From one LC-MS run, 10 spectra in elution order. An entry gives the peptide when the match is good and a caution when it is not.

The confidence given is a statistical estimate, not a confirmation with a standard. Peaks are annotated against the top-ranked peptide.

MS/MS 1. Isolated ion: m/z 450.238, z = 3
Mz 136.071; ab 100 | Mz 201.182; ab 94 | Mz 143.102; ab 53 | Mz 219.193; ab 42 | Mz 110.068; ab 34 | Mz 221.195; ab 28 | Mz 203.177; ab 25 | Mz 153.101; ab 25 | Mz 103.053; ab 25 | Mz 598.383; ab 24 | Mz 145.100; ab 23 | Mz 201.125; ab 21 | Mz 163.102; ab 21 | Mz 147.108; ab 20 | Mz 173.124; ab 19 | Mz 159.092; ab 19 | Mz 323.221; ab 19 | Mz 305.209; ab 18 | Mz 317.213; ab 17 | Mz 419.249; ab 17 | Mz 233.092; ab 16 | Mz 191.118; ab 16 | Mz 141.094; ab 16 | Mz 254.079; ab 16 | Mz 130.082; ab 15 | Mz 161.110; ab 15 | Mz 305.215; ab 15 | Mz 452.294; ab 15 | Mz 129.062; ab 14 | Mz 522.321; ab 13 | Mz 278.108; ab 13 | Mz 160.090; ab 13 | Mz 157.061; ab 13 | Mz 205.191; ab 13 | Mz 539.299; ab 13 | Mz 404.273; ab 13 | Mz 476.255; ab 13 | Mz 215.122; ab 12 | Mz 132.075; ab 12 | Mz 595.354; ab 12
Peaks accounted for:
y2 +FK(itraq8): 598.383
b2 +YN: 278.108
whole tag: 305.215
Candidates, best first: {"YNSSLDAFK(itraq8)": "30%"}

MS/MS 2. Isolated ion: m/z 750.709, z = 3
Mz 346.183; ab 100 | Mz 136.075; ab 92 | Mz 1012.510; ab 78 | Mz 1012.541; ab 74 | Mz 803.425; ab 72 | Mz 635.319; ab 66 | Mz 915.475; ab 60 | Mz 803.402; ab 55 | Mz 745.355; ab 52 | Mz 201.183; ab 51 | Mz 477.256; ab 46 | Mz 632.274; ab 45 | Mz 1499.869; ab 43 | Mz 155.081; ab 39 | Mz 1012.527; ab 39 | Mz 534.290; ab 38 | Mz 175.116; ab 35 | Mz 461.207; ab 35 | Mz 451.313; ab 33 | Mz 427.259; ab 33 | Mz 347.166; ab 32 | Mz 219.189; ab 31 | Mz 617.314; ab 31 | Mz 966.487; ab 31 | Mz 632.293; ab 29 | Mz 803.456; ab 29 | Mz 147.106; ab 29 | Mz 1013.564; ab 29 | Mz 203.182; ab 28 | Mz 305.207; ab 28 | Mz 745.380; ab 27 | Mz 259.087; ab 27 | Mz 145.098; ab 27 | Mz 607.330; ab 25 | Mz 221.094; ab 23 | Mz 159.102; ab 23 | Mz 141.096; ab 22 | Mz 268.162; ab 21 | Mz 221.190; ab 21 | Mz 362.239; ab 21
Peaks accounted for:
y1 +R: 175.116
y3 +GN: 346.183
y4 +N(deam): 461.207
y6 +GN: 632.274
y7 +L: 745.355
y9 +GL: 915.475
y10 +P: 1012.510
b1 +(itraq8)-G: 362.239
b2 +N(deam): 477.256
b3 +G: 534.290
b4 +T: 635.319
b6 +PA: 803.425
b7 +Y: 966.487
b4-18: 617.314
a4: 607.330
internal PG: 155.081
immonium Y: 136.075
Candidates, best first: {"(itraq8)-GN(deam)GTPAYGGSAPGLLGNN(deam)GNR": "90%", "(itraq8)-GN(deam)GTPAYGGSAPGLLGNNGN(deam)R": "10%"}
From protein: GBF-interacting protein 1 N-terminal domain-containing protein (Ahy_B04g069756, A0A444ZDI8) | Protein's organism: Arachis hypogaea

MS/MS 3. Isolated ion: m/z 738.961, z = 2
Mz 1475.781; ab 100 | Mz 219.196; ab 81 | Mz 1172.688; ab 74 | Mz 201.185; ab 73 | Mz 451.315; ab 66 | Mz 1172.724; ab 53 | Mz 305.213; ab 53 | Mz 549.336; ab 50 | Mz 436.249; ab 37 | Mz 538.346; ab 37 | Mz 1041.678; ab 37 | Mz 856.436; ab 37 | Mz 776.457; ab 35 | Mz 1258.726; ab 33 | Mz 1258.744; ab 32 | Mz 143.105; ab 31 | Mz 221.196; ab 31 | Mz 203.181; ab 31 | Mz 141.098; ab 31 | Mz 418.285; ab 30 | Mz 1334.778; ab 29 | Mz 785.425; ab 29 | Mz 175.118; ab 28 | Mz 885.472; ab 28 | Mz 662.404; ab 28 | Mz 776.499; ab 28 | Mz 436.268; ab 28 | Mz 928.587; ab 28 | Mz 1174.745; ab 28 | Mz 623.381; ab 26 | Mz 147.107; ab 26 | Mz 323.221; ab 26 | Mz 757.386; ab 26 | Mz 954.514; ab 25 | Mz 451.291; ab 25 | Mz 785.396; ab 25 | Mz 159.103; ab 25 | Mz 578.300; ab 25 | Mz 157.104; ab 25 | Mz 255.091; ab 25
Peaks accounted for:
y1 +K(itraq8): 451.315
y5: 928.587
y6 +L: 1041.678
b1 +(itraq8)-M: 436.249
b2 +L: 549.336
b4 +LN: 776.457
whole tag: 305.213
Candidates, best first: {"(itraq8)-MLLNLHK(itraq8)": "75%", "(itraq8)-MLNLLHK(itraq8)": "15%"}

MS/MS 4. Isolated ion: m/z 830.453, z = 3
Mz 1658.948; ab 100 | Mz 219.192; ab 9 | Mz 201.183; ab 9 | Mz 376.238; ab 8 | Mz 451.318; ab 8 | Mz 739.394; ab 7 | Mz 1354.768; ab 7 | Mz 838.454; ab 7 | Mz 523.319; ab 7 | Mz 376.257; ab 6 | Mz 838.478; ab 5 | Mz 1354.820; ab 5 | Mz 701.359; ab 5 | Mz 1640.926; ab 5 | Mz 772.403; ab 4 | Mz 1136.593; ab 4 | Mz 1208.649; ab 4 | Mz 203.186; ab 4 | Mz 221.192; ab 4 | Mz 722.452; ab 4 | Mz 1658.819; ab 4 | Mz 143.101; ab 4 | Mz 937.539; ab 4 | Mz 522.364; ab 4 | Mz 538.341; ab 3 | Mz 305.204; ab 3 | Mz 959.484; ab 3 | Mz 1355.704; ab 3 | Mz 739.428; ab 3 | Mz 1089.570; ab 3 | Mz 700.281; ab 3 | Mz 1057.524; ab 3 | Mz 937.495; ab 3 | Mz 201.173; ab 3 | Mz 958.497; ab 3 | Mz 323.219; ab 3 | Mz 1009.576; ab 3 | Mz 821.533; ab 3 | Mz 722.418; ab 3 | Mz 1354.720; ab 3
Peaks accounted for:
y1 +K(itraq8): 451.318
b1 +(itraq8)-A: 376.257
b2 +F: 523.319
b4 +SE: 739.394
b5 +V: 838.454
b11(2+): 739.428
Candidates, best first: {"(itraq8)-AFSEVAAERVLDDMSLK(itraq8)": "75%"}

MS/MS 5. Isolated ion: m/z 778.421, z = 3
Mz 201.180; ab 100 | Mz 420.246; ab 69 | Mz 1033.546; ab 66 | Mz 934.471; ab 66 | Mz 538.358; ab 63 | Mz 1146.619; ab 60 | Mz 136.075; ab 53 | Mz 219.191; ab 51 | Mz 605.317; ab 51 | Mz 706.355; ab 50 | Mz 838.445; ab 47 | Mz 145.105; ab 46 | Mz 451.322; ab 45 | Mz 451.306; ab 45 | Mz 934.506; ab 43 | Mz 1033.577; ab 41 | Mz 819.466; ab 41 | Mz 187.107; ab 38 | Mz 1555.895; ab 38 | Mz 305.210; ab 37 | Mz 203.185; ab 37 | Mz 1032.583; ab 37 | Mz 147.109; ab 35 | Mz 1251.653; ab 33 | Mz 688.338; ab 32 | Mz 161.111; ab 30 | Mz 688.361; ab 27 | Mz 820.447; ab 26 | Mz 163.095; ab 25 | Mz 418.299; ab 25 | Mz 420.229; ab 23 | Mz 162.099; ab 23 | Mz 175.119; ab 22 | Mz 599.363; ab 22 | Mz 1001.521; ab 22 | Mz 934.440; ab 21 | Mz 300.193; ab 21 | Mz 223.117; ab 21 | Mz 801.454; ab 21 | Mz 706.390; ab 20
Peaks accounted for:
y1 +K(itraq8): 451.322
y2 +S: 538.358
y5 +DAN: 838.445
y6 +Y: 1001.521
b1 +(itraq8)-N(deam): 420.246
b3 +GQ: 605.317
b4 +T: 706.355
b5 +L: 819.466
b6 +N(deam): 934.471
b7 +V: 1033.546
b8 +L: 1146.619
y5-18: 820.447
b4-18: 688.361
b5-18: 801.454
internal VS: 187.107
internal LVS: 300.193
immonium Y: 136.075
whole tag: 305.210
Candidates, best first: {"(itraq8)-N(deam)GQTLN(deam)VLVSYDANSK(itraq8)": "98%"}

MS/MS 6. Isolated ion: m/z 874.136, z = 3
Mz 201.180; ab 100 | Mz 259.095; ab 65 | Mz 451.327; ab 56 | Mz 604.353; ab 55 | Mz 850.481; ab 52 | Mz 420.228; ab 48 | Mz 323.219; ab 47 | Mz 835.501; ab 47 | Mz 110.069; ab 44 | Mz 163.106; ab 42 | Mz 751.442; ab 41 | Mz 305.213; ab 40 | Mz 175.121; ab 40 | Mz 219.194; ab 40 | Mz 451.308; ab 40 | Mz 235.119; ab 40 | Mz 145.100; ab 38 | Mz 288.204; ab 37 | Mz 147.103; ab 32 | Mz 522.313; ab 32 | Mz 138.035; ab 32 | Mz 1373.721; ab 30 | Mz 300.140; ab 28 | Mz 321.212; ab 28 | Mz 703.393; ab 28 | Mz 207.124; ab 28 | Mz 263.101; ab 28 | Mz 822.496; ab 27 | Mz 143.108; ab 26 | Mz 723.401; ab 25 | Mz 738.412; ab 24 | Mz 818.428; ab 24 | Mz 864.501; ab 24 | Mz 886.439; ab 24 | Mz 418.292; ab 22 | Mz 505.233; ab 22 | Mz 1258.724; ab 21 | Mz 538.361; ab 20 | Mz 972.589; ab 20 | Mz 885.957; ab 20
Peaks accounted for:
y1 +R: 175.121
y2 +L: 288.204
y4 +YA: 522.313
y7 +SII: 835.501
y12: 1373.721
y15(2+) +PHY: 885.957
b3 +(itraq8)-N(deam)AL: 604.353
b4 +F: 751.442
b5 +V: 850.481
immonium H: 110.069
whole tag: 305.213
Candidates, best first: {"(itraq8)-N(deam)ALFVPHYNTN(deam)AHSIIYALR": "40%", "(itraq8)-N(deam)ALFVPHYN(deam)TNAHSIIYALR": "20%"}

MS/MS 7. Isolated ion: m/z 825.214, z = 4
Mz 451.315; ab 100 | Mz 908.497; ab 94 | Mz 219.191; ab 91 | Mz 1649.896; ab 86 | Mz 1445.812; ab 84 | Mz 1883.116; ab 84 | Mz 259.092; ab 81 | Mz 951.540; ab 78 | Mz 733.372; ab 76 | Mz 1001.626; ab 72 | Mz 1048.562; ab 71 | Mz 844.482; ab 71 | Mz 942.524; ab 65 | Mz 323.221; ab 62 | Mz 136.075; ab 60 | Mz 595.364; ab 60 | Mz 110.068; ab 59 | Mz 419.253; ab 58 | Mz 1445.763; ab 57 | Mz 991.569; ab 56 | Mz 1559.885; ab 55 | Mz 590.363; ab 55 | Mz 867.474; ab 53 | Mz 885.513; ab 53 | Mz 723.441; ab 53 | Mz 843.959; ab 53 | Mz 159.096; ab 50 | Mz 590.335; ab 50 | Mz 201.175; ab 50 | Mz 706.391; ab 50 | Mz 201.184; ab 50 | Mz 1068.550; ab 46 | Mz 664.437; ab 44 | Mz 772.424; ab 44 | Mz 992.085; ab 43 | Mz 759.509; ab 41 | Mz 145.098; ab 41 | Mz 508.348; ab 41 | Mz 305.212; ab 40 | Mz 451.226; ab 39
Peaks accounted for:
y1 +K(itraq8): 451.315
y3 +GS: 595.364
y4 +Q: 723.441
b3 +(itraq8)-GIN(deam): 590.335
b11: 1445.812
b13(2+) +LQ: 843.959
y4-17: 706.391
y6-18: 951.540
b15-17(2+): 942.524
b16-18(2+): 991.569
whole tag: 305.212
Candidates, best first: {"(itraq8)-GIN(deam)GAIRDETLLQLTVPTMFVQGSK(itraq8)": "75%"}

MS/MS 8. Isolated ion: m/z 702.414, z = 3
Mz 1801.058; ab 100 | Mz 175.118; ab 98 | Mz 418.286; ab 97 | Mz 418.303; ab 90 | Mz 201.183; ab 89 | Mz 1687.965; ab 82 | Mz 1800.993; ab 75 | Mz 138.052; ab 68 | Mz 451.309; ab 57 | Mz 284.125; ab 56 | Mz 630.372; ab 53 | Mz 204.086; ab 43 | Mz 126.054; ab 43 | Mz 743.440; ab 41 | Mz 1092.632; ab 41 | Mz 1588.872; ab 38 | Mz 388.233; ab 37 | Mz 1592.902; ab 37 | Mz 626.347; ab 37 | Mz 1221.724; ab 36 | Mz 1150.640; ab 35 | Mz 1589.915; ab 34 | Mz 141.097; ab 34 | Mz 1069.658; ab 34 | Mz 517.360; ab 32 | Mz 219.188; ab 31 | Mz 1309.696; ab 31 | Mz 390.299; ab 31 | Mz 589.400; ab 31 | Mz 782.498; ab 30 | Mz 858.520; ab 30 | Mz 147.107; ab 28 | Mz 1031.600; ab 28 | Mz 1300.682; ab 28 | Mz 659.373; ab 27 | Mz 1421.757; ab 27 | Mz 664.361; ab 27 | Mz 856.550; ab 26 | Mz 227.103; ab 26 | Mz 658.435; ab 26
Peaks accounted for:
y1 +R: 175.118
y3 +NV: 388.233
y6 +LLE: 743.440
y12(2+): 659.373
y15 +ASL: 1588.872
y16 +V: 1687.965
b1 +(itraq8)-L: 418.303
b2 +V: 517.360
b9: 1150.640
y12-17: 1300.682
a1: 390.299
Candidates, best first: {"(itraq8)-LVASLPEGGVLLLENVR with a sodium ion in place of a proton (+21.982 Da) (unlocalised)": "40%"}

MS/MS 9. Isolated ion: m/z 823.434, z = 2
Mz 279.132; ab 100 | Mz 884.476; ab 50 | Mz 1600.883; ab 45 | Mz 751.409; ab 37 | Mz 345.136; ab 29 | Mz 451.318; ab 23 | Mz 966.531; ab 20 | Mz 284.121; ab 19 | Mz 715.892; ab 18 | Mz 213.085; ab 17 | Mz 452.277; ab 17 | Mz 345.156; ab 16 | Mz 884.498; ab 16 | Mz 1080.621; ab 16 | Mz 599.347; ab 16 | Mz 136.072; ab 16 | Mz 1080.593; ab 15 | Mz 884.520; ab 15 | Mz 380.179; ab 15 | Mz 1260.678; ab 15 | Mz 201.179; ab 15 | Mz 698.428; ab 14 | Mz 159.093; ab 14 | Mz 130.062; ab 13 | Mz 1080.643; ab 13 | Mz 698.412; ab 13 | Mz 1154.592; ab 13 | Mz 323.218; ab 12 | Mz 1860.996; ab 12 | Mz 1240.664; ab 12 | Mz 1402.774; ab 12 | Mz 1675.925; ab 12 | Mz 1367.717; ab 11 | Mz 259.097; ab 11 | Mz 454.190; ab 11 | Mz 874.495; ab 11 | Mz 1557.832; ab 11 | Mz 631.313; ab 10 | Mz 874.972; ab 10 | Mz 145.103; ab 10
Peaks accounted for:
y2 +PY: 279.132
y3 +T: 380.179
b1 +(itraq8)-F: 452.277
b2 +F: 599.347
b3 +V: 698.412
b5 +GE: 884.476
b7 +PV: 1080.593
b9 +WT: 1367.717
internal GEP: 284.121
immonium Y: 136.072
immonium W: 159.093
Candidates, best first: {"(itraq8)-FFVGEPVWTPY": "99%"}

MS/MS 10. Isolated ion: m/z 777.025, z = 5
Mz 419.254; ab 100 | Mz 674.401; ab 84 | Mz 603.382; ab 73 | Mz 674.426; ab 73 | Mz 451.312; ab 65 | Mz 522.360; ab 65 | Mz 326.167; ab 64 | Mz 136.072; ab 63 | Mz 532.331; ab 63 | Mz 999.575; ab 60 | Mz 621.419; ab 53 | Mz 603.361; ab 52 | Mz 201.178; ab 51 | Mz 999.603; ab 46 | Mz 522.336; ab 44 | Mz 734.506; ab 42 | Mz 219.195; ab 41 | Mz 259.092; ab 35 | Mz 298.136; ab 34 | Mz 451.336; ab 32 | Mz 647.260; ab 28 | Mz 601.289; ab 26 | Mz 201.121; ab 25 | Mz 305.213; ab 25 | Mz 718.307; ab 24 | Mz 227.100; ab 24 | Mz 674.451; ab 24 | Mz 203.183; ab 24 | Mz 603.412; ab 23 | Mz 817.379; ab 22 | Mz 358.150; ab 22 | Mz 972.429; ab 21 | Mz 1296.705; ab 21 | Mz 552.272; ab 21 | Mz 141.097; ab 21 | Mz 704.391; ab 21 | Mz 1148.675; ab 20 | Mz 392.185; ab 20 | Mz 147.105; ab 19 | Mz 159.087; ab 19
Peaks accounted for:
y1 +K(itraq8): 451.312
y2 +A: 522.360
y3 +V: 621.419
y4 +L: 734.506
y8: 1148.675
b1 +(itraq8)-N: 419.254
b2 +I: 532.331
b3 +A: 603.382
b4 +A: 674.426
b7 +PLD: 999.575
b10 +PEA: 1296.705
y3-18: 603.412
internal PEA: 298.136
internal PEAFSD: 647.260
whole tag: 305.213
Candidates, best first: {"(itraq8)-NIAAPLDPEAFSDAVVQIYLDNAGDLELVAK(itraq8) with an M+1 precursor": "75%", "(itraq8)-NIAAPLDPEAFSDAVVQIYLDN(deam)AGDLELVAK(itraq8)": "10%"}
From protein: W2 domain-containing protein (Ahy_A09g043915, A0A445BJG7) | Protein's organism: Arachis hypogaea

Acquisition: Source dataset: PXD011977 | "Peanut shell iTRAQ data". Sample origin: Arachis hypogaea. Sample conditions: run type: fraction series; material: shell; extract: high-pH reversed-phase peptide fraction; itraq channels: mixed treatment conditions. The protein sample was treated with trypsin for digestion. MS used: TripleTOF 5600.